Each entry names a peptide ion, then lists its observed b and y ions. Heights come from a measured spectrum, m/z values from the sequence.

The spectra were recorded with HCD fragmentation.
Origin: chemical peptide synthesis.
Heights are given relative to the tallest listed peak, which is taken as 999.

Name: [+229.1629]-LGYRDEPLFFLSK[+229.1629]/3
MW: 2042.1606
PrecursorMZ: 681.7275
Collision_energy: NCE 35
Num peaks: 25
343.254 125 b1
360.224 83 b4^2
376.276 291 y1
400.276 42 b2
417.737 624 b5^2
463.308 999 y2
482.258 874 b6^2
530.785 166 b7^2
563.339 83 b3
576.392 666 y3
587.327 375 b8^2
660.861 500 b9^2
723.460 666 y4
734.395 416 b10^2
790.937 208 b11^2
834.467 166 b5
850.964 208 y12^2
870.529 416 y5
963.510 83 b6
983.613 83 y6
1080.666 500 y7
1173.646 125 b8
1209.708 125 y8
1320.715 125 b9
1467.783 83 b10

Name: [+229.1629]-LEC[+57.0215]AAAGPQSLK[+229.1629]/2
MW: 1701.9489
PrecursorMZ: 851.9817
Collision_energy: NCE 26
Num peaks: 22
343.254 619 b1
376.276 999 y1
472.297 689 b2
489.360 240 y2
576.392 330 y3
616.337 10 y10^2
632.328 320 b3
680.858 20 y11^2
703.365 490 b4
774.402 769 b5
801.503 519 y5
845.439 809 b6
858.525 819 y6
902.460 470 b7
929.562 490 y7
1000.599 300 y8
1071.636 150 y9
1127.572 100 b9
1214.604 100 b10
1231.667 240 y10
1327.688 150 b11
1360.709 200 y11

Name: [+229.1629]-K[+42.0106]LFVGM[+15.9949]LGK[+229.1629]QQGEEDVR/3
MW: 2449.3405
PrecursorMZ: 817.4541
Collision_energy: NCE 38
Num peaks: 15
175.119 130 y1
274.187 999 y2
389.214 30 y3
400.276 210 b1
513.360 110 b2
518.257 30 y4
660.428 100 b3
687.862 20 y10^2
704.321 30 y6
744.404 20 y11^2
759.497 60 b4
816.518 40 b5
832.380 10 y7
960.438 10 y8
1089.088 30 b15^2

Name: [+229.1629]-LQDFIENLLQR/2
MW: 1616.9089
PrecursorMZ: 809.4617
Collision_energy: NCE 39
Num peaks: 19
175.119 999 y1
303.178 170 y2
343.254 749 b1
416.262 140 y3
471.313 260 b2
529.346 160 y4
586.340 899 b3
643.389 430 y5
733.408 460 b4
772.431 120 y6
846.492 270 b5
885.515 110 y7
975.535 250 b6
1032.584 629 y8
1089.578 330 b7
1147.611 200 y9
1202.662 140 b8
1275.669 170 y10
1315.746 50 b9

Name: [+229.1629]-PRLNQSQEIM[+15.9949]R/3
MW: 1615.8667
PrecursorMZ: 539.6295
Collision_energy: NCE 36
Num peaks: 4
175.119 500 y1
527.304 375 b7^2
591.825 999 b8^2
648.367 375 b9^2

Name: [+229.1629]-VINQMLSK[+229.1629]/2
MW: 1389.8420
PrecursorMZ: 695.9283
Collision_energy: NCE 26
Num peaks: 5
329.239 999 b1
376.276 999 y1
442.323 999 b2
949.534 999 y6
1062.618 999 y7

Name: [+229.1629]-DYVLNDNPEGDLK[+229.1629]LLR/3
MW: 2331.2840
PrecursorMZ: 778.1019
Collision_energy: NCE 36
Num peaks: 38
175.119 549 y1
288.203 70 y2
345.197 410 b1
379.776 30 y4^2
401.287 100 y3
436.318 859 y5^2
493.832 50 y6^2
508.260 460 b2
522.342 360 y7^2
586.864 40 y8^2
607.329 819 b3
635.390 709 y9^2
692.411 999 y10^2
720.413 480 b4
749.925 100 y11^2
758.545 30 y4
806.946 120 y12^2
834.456 210 b5
863.488 200 y13^2
871.629 190 y5
913.023 100 y14^2
949.483 949 b6
966.509 160 b13^2
986.656 30 y6
994.554 160 y15^2
1023.051 120 b14^2
1043.677 240 y7
1063.526 390 b7
1079.593 270 b15^2
1172.720 120 y8
1269.773 390 y9
1289.621 70 b9
1346.643 20 b10
1383.816 80 y10
1461.670 150 b11
1498.843 60 y11
1612.886 80 y12
1725.970 50 y13

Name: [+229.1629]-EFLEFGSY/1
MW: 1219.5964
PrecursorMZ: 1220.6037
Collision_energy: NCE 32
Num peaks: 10
182.081 10 y1
269.113 30 y2
359.213 629 b1
473.203 20 y4
506.281 779 b2
619.365 629 b3
748.408 999 b4
895.476 200 b5
952.498 110 b6
1039.530 50 b7